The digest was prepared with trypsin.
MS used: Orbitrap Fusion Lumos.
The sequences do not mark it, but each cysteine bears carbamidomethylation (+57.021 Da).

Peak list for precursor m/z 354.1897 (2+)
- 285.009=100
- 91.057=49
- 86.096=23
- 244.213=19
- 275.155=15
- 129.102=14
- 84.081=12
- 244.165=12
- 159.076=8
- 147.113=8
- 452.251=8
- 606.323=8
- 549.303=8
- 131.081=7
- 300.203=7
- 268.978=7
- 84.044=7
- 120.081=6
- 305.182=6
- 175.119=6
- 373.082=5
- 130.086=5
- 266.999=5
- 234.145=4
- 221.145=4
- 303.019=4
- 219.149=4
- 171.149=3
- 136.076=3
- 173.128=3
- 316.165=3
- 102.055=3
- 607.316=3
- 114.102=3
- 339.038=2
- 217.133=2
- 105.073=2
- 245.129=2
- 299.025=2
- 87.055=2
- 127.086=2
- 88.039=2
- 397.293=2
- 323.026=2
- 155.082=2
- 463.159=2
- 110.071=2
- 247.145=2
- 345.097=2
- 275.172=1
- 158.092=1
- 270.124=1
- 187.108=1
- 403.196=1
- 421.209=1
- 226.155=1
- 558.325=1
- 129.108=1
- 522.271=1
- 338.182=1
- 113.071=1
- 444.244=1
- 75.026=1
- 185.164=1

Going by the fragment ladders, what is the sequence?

For precursor m/z 354.1897 and charge 2+: neutral mass 706.365 Da.

y series, C-terminal residue first, counted from water plus a proton (19.018):
y1 147.113: +128.095 = K
y2 234.145: +87.032 = S
y3 305.182: +71.037 = A
y4 452.251: +147.069 = F
y5 549.303: +97.052 = P
y6 606.323: +57.020 = G
Delta mass, final y ion to intact peptide (MH+): 101.05 = T

Reading from the N-terminal end, the b series starts at a proton (1.007):
b2 159.076: +158.069 = maybe A + S, or G + T; order not shown
b4 403.196: +244.120 = maybe F + P, or L/I + M; order not shown
Subtracting water and the last b ion from MH+: 286.17 = residues not identified by this step

Match = TGPFASK, mass (calc.) = 706.365 Da.

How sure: near certain
Identified fragments:
* 275.155 = y5²⁺
* 129.102 = y1-H2O
* 84.081 = immonium K-NH3
* 159.076 = b2
* 147.113 = y1
* 452.251 = y4
* 606.323 = y6
* 549.303 = y5
* 131.081 = a2
* 120.081 = immonium F
* 305.182 = y3
* 130.086 = y1-NH3
* 234.145 = y2
* 403.196 = b4